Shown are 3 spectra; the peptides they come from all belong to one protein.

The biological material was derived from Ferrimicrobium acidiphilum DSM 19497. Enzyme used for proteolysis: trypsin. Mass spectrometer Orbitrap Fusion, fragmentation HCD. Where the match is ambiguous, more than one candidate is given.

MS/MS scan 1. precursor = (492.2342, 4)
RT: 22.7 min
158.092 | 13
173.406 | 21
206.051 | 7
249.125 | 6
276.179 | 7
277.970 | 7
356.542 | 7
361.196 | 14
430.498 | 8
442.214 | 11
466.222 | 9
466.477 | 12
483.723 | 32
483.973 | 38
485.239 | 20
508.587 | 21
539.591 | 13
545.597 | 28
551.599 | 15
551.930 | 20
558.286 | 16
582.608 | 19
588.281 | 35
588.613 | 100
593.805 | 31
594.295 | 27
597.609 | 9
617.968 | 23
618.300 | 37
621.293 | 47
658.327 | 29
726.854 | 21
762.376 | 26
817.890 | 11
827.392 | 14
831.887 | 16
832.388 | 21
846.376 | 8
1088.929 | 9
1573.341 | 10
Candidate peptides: {"NAQEAHEAIRPSGDEWR": "confident"}
Annotated peaks: {"y2": 361.196, "y7": 846.376, "y9(2+)": 558.286, "y10(2+)": 593.805, "y11(2+)": 658.327, "y12(2+)": 726.854, "y13(2+)": 762.376, "y13(3+)": 508.587, "y14(3+)": 551.599, "y15(3+)": 594.295, "y16(3+)": 617.968, "y14-18(2+)": 817.890, "a2": 158.092, "y14(3+) 13C": 551.930, "y16(3+) 13C": 618.300}

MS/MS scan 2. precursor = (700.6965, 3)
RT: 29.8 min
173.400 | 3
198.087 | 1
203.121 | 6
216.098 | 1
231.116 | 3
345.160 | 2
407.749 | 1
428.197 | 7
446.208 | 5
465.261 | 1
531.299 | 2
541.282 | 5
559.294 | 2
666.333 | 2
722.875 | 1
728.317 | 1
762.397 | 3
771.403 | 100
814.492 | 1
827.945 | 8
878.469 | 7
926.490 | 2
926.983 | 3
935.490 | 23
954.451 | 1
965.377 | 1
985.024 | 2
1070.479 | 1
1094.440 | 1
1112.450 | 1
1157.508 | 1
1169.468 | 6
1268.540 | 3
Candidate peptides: {"MVNTIPIGETDDGREVVVR": "confident"}
Annotated peaks: {"y7": 814.492, "y7(2+)": 407.749, "y8(2+)": 465.261, "y12(2+)": 666.333, "y13(2+)": 722.875, "y14(2+)": 771.403, "y15(2+)": 827.945, "y16(2+)": 878.469, "y17(2+)": 935.490, "y18(2+)": 985.024, "b2": 231.116, "b3": 345.160, "b4": 446.208, "b5": 559.294, "y14-18(2+)": 762.397, "y17-18(2+)": 926.490, "y17-17(2+)": 926.983, "b4-18": 428.197, "b5-18": 541.282, "a2": 203.121, "a5": 531.299, "int NT-18": 198.087, "int NT": 216.098}

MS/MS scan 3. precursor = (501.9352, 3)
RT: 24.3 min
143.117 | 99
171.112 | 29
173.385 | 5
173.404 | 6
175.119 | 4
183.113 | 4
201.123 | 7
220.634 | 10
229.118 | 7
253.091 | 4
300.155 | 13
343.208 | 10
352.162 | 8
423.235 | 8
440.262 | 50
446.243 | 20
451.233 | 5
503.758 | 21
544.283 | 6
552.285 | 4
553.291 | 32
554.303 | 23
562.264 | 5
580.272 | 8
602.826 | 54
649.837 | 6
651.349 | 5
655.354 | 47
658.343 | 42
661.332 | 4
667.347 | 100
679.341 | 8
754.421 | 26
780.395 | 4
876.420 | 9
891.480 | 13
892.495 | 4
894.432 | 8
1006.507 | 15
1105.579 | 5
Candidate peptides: {"GIEVVDHVTNPPAR": "confident"}
Annotated peaks: {"y1": 175.119, "y3": 343.208, "y4": 440.262, "y4(2+)": 220.634, "y5": 554.303, "y6": 655.354, "y7": 754.421, "y8": 891.480, "y8(2+)": 446.243, "y9": 1006.507, "y9(2+)": 503.758, "y10": 1105.579, "y10(2+)": 553.291, "y11(2+)": 602.826, "y12(2+)": 667.347, "b2": 171.112, "b3": 300.155, "y4-17": 423.235, "y10-18(2+)": 544.283, "y12-18(2+)": 658.343, "a2": 143.117, "int VT-18": 183.113, "int VT": 201.123, "int EV": 229.118, "int DH": 253.091, "int VDH": 352.162, "int VVDH": 451.233}

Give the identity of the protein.
DNA topoisomerase 1 (topA, A0A0D8FUM1).

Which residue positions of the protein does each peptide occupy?
NAQEAHEAIRPSGDEWR (367-383), GIEVVDHVTNPPAR (489-502), MVNTIPIGETDDGREVVVR (617-635).

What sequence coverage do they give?
The peptides include 50 of the 862 residues of the protein (6%).